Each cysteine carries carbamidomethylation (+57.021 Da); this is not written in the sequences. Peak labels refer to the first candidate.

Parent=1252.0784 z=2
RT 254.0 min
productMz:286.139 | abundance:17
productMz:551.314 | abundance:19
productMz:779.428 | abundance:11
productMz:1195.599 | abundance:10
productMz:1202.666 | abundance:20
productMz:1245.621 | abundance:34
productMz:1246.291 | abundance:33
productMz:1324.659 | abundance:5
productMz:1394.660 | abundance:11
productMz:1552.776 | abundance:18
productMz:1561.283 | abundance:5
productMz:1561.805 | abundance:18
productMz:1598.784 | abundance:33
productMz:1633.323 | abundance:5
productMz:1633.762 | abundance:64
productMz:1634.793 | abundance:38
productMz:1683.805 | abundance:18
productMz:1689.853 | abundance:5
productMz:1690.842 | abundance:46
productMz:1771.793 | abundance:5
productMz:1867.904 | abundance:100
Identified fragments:
551.314: y5
779.428: y7
1195.599: y11
1324.659: y12
1552.776: y14
1683.805: y15
1867.904: y17
Sequence: AM[+15.9949]ICGSPSMLDETSEVLDSFGLK (0.90)
Formula: C105H171N25O39S3; Mass error: +3.8 ppm; Intensity explained: 35%; Bonds covered: 7 of 22; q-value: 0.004; Protein: Ferredoxin--NADP reductase (fpr-I, Q88MD5); Position in protein: 217-239; Organism: Pseudomonas putida; Measured neutral mass: 2502.142 Da

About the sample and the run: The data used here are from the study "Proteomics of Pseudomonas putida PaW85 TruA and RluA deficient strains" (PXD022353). The biological material was derived from Pseudomonas putida KT2440. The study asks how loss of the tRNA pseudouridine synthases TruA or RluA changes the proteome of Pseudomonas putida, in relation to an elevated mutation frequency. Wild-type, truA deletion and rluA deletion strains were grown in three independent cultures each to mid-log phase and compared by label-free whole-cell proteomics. The peptides come from proteins digested with trypsin. Instrument for these spectra: LTQ Orbitrap XL.